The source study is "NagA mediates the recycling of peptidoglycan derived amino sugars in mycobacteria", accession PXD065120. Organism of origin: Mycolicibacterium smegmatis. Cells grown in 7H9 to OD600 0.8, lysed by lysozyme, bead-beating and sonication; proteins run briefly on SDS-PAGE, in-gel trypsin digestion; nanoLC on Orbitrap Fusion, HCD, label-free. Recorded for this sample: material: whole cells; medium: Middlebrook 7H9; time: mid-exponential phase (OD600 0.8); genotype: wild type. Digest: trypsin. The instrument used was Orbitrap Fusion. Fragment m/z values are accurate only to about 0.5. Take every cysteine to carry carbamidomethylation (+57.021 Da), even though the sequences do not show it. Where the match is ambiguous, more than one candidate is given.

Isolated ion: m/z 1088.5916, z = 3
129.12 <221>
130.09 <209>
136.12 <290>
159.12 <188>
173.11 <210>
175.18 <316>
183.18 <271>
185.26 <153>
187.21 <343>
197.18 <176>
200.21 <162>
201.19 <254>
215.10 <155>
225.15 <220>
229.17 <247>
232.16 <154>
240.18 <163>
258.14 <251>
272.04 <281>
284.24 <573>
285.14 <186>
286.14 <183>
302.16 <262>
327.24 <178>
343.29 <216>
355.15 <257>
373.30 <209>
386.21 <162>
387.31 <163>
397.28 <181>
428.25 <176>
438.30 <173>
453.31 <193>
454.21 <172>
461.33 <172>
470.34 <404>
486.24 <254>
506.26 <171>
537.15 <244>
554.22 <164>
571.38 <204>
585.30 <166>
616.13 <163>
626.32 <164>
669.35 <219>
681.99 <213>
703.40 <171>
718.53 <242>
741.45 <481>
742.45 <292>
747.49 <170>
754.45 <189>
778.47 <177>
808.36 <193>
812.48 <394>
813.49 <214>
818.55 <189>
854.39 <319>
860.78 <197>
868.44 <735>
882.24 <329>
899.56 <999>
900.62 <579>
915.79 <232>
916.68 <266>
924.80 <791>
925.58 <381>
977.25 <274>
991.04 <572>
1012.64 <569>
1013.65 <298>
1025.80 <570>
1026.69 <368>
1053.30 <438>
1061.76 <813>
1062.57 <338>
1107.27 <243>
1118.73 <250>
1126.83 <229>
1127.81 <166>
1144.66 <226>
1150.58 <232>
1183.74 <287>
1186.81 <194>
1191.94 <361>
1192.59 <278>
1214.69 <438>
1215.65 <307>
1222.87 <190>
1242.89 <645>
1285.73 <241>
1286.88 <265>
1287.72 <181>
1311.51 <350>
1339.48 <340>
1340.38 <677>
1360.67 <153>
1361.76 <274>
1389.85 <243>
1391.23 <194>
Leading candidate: LSTLATGHTGIRPQTAELMAAMLSAGITPVVR
Conf.: confident
Modified residues: none; Theoretical neutral mass: 3262.7530 Da; Precursor mass error: -0.0 ppm; Bond coverage: 17 of 31; Observed mass: 3262.753 Da; Order taken from the database: L1-S2, L4-A5, G7-T9, G10-E17, A21-M22, G26-I27
Labelled peaks:
899.56 y9
924.80 b18²⁺
868.44 b17²⁺
900.62 y9+i
1025.80 b20²⁺
1012.64 y10
741.45 y7
1214.69 y12
470.34 y4
812.48 y8
1191.94 y23²⁺
187.21 y3²⁺
1339.48 y26²⁺
175.18 y1
1215.65 y12+i
1013.65 y10+i
742.45 y7+i
302.16 b3
201.19 b2
486.24 b5
1389.85 y27²⁺
1285.73 y13
1126.83 b22²⁺
813.49 y8+i
173.11 a2
373.30 y3
571.38 y5
453.31 y4-NH3
397.28 b4-H2O
626.32 b7-H2O